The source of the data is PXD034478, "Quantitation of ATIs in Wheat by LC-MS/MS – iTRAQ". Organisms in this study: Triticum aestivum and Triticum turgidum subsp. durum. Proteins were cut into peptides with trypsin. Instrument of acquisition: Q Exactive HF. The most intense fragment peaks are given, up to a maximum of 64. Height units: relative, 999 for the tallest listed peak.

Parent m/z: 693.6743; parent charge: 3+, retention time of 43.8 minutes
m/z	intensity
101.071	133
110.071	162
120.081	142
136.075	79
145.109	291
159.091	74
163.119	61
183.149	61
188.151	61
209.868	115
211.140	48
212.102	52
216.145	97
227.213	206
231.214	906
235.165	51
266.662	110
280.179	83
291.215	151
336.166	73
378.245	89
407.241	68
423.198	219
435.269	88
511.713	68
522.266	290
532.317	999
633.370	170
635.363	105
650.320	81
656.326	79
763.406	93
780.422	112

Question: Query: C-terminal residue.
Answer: K = lysine.

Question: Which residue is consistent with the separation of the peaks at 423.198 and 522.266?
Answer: The gap equals 99.068 and corresponds to valine (V), which has a residue mass of 99.068.

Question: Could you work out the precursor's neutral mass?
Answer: 2078.001 Da, where the mass equals 3 times (m/z − 1.00728).

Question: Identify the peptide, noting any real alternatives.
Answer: [iTRAQ4plex]-DYVLQQTC[Methylthio]GTFTPGSK[iTRAQ4plex]
Probability correct: 99%

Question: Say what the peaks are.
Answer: 291.215 y(1), 378.245 y(2), 435.269 y(3), 532.317 y(4), 266.662 y(4)^2, 633.370 y(5), 780.422 y(6), 423.198 b(2), 522.266 b(3), 763.406 b(5), 101.071 imm(Q), 120.081 imm(F), 136.075 imm(Y), 145.109 cleaved tag

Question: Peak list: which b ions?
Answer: b2, b3 and b5.